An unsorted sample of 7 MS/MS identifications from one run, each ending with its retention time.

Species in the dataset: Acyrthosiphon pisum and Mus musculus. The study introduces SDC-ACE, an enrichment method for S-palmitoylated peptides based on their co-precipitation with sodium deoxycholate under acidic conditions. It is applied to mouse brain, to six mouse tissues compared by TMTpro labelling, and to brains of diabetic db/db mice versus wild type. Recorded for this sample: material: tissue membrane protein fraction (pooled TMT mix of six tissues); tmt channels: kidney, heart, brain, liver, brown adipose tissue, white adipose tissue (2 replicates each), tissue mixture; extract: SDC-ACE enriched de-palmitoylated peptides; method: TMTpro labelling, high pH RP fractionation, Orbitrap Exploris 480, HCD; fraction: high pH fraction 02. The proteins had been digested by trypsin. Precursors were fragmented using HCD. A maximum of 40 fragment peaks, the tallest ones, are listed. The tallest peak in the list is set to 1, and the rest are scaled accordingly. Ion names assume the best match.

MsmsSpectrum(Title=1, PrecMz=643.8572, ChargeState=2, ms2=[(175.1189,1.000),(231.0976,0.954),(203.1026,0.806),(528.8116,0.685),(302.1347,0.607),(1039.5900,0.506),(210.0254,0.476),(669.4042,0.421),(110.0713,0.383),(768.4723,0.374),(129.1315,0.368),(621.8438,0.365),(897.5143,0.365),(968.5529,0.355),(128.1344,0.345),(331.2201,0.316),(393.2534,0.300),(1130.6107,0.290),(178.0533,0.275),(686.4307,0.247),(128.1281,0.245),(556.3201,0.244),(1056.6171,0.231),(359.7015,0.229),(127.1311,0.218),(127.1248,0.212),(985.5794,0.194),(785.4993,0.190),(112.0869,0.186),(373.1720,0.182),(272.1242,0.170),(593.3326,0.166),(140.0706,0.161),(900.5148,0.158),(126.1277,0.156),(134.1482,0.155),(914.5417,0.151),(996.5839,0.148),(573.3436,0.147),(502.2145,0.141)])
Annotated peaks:
mz,ion
175.12,y1
331.22,y2
573.34,y4
686.43,y5
785.50,y6
393.25,y6(2+)
914.54,y7
985.58,y8
1056.62,y9
528.81,y9(2+)
593.33,y10(2+)
231.10,b2
302.13,b3
373.17,b4
502.21,b5
556.32,y4-NH3
669.40,y5-NH3
768.47,y6-NH3
897.51,y7-NH3
968.55,y8-NH3
1039.59,y9-NH3
203.10,a2
272.12,internal-EAA
112.09,immonium R-NH3
Shortlist:
* TEAAEVLLERR 99%
Elution time: 51.8 minutes

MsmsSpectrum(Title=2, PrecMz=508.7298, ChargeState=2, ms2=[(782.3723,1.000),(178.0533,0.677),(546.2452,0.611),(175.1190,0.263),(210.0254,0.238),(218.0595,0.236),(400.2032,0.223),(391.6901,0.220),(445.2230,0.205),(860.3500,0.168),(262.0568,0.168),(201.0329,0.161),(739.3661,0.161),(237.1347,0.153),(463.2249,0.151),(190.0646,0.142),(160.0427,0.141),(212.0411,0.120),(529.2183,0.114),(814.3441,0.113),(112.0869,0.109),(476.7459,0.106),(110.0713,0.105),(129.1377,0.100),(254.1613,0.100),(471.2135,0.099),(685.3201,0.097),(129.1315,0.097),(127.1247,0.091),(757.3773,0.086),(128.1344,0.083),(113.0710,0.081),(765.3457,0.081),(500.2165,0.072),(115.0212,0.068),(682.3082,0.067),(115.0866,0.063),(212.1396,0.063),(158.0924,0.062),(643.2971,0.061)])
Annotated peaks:
mz,ion
175.12,y1
546.25,y4
400.20,y6(2+)
218.06,b2
471.21,b4
682.31,b6
158.09,y1-NH3
529.22,y4-NH3
685.32,y5-NH3
782.37,y6-NH3
391.69,y6-NH3(2+)
190.06,a2
500.22,parent-NH3(2+)
254.16,internal-PR
112.09,immonium R-NH3
Shortlist:
* GC(+57.02)PRPNC(+57.02)R 95%
Elution time: 20.8 minutes

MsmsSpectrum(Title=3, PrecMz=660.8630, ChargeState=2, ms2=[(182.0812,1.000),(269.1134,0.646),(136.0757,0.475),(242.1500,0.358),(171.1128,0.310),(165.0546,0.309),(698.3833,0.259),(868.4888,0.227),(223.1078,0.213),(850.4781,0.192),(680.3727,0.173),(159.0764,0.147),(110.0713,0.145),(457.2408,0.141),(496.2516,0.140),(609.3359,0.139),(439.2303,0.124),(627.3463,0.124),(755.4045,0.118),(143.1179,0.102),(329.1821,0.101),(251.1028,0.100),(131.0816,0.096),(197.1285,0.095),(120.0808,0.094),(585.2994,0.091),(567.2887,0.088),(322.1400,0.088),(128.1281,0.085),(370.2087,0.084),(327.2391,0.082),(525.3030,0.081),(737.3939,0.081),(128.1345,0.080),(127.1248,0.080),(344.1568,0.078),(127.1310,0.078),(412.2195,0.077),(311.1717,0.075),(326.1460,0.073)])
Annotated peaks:
mz,ion
182.08,y1
269.11,y2
171.11,b2
242.15,b3
627.35,b8
698.38,b9
868.49,b11
251.10,y2-H2O
322.14,y3-H2O
609.34,b8-H2O
680.37,b9-H2O
850.48,b11-H2O
143.12,a2
131.08,internal-AS-CO
159.08,internal-AS
329.18,internal-GALS
136.08,immonium Y
Shortlist:
* LGALSGAGALGLASY 95%
Elution time: 84.1 minutes

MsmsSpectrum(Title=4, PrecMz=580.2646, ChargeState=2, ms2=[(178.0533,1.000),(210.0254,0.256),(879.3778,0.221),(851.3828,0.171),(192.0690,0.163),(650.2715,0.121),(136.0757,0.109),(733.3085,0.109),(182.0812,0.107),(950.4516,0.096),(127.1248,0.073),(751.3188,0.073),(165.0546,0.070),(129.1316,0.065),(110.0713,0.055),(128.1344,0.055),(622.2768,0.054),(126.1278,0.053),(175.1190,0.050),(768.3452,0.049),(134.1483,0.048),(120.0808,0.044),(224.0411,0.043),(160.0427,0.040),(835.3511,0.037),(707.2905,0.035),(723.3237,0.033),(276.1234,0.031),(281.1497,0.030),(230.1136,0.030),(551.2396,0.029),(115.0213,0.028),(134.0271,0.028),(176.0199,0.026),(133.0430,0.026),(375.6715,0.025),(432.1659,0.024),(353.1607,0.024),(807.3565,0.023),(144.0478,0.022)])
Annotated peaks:
mz,ion
182.08,y1
281.15,y2
432.17,b3
650.27,b5
751.32,b6
879.38,b7
733.31,b6-H2O
622.28,a5
723.32,a6
851.38,a7
120.08,immonium F
133.04,immonium C(cam)
136.08,immonium Y
Shortlist:
* DRC(+57.02)FATQVY 99%
Elution time: 49.8 minutes

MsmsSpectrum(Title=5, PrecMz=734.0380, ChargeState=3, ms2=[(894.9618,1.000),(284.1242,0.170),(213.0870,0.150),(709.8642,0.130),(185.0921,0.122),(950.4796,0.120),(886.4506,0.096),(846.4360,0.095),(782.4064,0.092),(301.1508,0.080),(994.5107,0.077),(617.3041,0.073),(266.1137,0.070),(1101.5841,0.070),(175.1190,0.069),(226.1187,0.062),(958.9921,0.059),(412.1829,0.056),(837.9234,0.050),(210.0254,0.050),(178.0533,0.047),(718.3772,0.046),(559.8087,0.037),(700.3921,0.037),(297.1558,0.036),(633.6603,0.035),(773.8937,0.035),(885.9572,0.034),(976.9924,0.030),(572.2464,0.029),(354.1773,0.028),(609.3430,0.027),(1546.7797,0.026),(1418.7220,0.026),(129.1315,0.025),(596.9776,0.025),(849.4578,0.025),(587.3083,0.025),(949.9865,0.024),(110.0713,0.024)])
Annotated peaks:
mz,ion
175.12,y1
559.81,y9(2+)
609.34,y10(2+)
718.38,y11(2+)
782.41,y12(2+)
846.44,y13(2+)
894.96,y14(2+)
958.99,y15(2+)
994.51,y16(2+)
213.09,b2
284.12,b3
412.18,b4
587.31,y4-NH3
700.39,y5-NH3
1101.58,y9-NH3
1418.72,y11-NH3
709.86,y11-NH3(2+)
1546.78,y12-NH3
773.89,y12-NH3(2+)
837.92,y13-NH3(2+)
885.96,y14-H2O(2+)
886.45,y14-NH3(2+)
949.99,y15-H2O(2+)
950.48,y15-NH3(2+)
266.11,b3-H2O
185.09,a2
226.12,internal-QP
297.16,internal-PAQ
354.18,internal-QPQ
572.25,internal-PQQW(+31.99)
Shortlist:
* DPAQPQQW(+31.99)VSSQVLLC(+57.02)RR 90%
Elution time: 66.1 minutes

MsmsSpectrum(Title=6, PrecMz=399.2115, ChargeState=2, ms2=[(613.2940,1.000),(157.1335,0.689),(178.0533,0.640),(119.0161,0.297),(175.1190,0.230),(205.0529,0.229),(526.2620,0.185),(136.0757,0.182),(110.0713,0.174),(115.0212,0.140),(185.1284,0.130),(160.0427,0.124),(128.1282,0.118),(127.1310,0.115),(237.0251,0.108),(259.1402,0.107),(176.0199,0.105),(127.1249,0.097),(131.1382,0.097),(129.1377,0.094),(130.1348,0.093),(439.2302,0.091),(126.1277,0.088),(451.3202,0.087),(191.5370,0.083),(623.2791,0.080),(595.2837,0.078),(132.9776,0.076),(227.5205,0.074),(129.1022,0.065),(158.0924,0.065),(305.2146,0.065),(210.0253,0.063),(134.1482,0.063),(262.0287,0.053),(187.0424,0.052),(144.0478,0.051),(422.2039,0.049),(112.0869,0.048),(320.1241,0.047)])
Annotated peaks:
mz,ion
175.12,y1
439.23,y3
526.26,y4
613.29,y5
185.13,b2
158.09,y1-NH3
259.14,y2-NH3
422.20,y3-NH3
595.28,y5-H2O
157.13,a2
112.09,immonium R-NH3
136.08,immonium Y
Shortlist:
* ALSSYTR 95%
Elution time: 26.4 minutes

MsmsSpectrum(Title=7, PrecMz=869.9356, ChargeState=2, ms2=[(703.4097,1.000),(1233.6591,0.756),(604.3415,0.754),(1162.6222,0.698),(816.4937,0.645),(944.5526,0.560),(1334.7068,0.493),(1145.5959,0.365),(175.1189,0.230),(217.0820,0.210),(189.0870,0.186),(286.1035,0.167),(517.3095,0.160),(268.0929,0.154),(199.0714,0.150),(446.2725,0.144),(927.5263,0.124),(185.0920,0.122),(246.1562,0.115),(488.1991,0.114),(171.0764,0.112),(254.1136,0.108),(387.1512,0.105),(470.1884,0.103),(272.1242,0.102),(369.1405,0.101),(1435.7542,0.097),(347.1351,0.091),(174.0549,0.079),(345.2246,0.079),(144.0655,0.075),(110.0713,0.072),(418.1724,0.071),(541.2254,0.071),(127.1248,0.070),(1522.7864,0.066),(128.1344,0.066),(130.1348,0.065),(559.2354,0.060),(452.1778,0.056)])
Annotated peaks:
mz,ion
175.12,y1
246.16,y2
345.22,y3
446.27,y4
517.31,y5
604.34,y6
703.41,y7
816.49,y8
944.55,y9
1162.62,y10
1233.66,y11
1334.71,y12
1435.75,y13
1522.79,y14
217.08,b2
927.53,y9-NH3
1145.60,y10-NH3
199.07,b2-H2O
286.10,b3-H2O
387.15,b4-H2O
488.20,b5-H2O
559.24,b6-H2O
189.09,a2
347.14,internal-W(+31.99)Q
418.17,internal-AW(+31.99)Q
Shortlist:
* DTSTTAW(+31.99)QIVSATVAR 90%
Elution time: 76.8 minutes